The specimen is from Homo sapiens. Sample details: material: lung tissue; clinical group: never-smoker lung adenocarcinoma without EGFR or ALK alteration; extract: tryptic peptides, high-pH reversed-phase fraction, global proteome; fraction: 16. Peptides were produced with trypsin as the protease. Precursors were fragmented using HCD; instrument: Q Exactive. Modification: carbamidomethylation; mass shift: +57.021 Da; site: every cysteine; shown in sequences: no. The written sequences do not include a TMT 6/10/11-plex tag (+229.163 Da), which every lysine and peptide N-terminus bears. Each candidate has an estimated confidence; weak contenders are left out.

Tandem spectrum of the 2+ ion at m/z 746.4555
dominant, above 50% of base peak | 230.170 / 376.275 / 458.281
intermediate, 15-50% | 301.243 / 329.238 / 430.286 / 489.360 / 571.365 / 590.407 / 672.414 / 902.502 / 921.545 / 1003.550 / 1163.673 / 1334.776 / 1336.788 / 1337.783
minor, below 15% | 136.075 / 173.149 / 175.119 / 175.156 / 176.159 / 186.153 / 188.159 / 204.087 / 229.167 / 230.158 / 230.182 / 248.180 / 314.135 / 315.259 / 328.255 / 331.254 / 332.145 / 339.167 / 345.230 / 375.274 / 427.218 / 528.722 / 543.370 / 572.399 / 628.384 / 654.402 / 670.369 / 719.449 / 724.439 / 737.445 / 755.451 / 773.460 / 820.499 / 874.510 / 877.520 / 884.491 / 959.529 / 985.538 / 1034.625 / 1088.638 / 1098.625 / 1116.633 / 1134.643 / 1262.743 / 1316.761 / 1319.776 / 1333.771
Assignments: {"tag ion": 230.17, "a1": 301.24, "int TTE-H2O": 314.14, "b1": 329.24, "int TTE": 332.15, "y1": 376.28, "a2": 430.29, "b2": 458.28, "y2": 489.36, "a3": 543.37, "b3": 571.37, "y3-H2O": 572.40, "y3": 590.41, "b4-H2O": 654.40, "b4": 672.41, "y4": 719.45, "precursor-H2O 2+": 737.45, "b5-H2O": 755.45, "b5": 773.46, "y5": 820.50, "a6": 874.51, "b6-H2O": 884.49, "b6": 902.50, "y6": 921.55, "b7-H2O": 985.54, "b7": 1003.55, "y7": 1034.63, "a8": 1088.64, "b8-H2O": 1098.63, "b8": 1116.63, "y8": 1163.67}
Interpretation: VEITTETIK, probability 99%
Mods: only the fixed ones
Chemical formula: C61[13C]8H120N12[15N]2O21
Theoretical neutral mass: 1490.8962 Da
Matched intensity: 77%
Protein: GPI-anchor transamidase (PIGK, Q92643)
Position in protein: 310-318